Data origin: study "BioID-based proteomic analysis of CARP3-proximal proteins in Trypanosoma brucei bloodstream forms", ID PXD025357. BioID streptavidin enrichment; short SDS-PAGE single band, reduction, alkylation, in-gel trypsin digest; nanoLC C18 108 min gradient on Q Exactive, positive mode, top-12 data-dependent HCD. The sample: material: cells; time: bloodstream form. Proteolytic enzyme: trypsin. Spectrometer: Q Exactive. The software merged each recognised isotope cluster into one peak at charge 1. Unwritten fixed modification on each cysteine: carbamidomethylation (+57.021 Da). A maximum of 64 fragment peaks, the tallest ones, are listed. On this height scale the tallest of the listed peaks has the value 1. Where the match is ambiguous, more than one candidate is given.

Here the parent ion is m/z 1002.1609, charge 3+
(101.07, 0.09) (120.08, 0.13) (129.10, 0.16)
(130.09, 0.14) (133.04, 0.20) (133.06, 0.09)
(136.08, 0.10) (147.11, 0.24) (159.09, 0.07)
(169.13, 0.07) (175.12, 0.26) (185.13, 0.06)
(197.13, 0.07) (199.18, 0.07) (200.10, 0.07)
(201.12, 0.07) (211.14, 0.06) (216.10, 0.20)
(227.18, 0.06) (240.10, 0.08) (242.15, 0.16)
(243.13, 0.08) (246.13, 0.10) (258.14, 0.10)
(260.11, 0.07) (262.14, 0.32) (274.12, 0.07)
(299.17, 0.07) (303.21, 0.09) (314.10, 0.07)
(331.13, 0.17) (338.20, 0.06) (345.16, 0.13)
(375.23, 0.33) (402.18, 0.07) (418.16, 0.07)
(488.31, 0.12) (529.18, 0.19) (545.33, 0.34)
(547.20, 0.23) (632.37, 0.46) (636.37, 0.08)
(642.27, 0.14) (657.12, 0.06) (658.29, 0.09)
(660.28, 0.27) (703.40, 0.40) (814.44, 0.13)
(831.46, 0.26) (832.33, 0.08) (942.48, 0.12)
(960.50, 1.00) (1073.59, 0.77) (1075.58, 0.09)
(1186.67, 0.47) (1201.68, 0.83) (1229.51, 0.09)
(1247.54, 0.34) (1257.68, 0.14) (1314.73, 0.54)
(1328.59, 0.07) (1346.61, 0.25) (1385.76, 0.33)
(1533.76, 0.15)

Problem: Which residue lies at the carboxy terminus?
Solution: It is lysine (K).

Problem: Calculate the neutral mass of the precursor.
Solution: 3003.461 Da, from (m/z − 1.00728) × 3.

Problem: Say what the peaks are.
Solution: y1 (147.11); y2 (262.14); y3 (375.23); y4 (488.31); y5 (545.33); y6 (632.37); y7 (703.40); y8 (831.46); y9 (960.50); y10 (1073.59); y11 (1186.67); y13 (1314.73); y14 (1385.76); b2 (216.10); b3 (331.13); b4 (418.16); b5 (547.20); b6 (660.28); b8 (832.33); b13 (1247.54); b14 (1346.61); y1-H2O (129.10); y1-NH3 (130.09); y8-NH3 (814.44); y9-H2O (942.48); b3-NH3 (314.10); b5-H2O (529.18); b6-H2O (642.27); b14-H2O (1328.59); internal LA (185.13); internal LL-CO (199.18); internal QA (200.10); internal LL (227.18); internal LAG (242.15); internal EI (243.13); internal CL-CO (246.13); internal TGV (258.14); internal VC (260.11); internal CL (274.12); internal CLA (345.16); internal CLAG (402.18); Q immonium (101.07); C(cam) immonium (133.04)

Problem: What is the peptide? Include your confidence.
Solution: SQDSEIGDGTTGVVCLAGALLEQASGLLDK
Reliability: confident, 99%

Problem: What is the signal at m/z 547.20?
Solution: m/z 547.20 is identified as b5, representing the first 5 residues (SQDSE), charge 1+.

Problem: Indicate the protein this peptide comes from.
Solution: T-complex protein 1 subunit epsilon (Tb11.01.5860, Q382B2), residues 93 to 122.

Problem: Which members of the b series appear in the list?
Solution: b2, b3, b4, b5, b6, b8, b13 and b14.